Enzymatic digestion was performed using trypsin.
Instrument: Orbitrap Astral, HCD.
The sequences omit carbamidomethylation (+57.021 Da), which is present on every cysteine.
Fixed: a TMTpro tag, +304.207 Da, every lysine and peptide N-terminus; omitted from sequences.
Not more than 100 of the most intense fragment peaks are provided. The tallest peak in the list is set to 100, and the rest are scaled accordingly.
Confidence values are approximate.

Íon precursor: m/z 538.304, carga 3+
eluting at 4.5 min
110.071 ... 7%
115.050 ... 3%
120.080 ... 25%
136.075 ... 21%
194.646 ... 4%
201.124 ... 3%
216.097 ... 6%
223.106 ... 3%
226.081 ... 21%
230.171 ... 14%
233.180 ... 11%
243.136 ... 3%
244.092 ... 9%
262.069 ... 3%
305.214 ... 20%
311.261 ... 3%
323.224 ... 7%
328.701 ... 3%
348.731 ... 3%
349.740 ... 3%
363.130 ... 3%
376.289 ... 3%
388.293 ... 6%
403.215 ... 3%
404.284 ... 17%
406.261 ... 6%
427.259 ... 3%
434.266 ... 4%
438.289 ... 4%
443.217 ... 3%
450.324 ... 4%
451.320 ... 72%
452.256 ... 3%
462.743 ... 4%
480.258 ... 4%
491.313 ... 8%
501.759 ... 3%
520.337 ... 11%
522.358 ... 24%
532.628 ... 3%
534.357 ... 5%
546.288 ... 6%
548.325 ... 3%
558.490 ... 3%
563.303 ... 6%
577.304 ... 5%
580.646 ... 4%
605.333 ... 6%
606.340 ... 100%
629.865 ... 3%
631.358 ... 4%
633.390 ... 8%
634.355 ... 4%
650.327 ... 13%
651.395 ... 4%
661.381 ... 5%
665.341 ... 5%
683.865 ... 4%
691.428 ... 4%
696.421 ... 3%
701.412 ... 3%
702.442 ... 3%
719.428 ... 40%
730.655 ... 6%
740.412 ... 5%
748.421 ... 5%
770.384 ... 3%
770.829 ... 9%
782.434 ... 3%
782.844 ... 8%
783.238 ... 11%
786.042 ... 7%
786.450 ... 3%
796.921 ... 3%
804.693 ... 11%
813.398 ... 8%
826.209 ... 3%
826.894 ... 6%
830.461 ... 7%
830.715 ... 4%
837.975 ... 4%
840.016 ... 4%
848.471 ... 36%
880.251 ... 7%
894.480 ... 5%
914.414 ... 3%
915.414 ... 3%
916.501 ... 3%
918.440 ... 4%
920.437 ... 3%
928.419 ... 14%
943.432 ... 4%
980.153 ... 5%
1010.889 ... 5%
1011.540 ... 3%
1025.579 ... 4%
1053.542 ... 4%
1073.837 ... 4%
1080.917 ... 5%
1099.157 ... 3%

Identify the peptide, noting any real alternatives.
VSDLENEAK (99%)

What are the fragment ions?
451.32 -> y1+ +K, 522.36 -> y2+ +A, 651.40 -> y3+ +E, 894.48 -> y5+ +EN, 404.28 -> b1+ +V, 491.31 -> b2+ +S, 606.34 -> b3+ +D, 719.43 -> b4+ +L, 848.47 -> b5+ +E, 633.39 -> y3-H2O+, 748.42 -> y4-NH3+, 701.41 -> b4-H2O+, 830.46 -> b5-H2O+, 376.29 -> a1+, 691.43 -> a4+, 532.63 -> precursor-NH3+++, 216.10 -> int(EN-CO), 226.08 -> int(EN-H2O), 243.14 -> int(LE), 244.09 -> int(EN), 305.21 -> cleaved tag

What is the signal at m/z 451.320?
m/z 451.320 represents y1+, namely the last residue (K), charge 1+.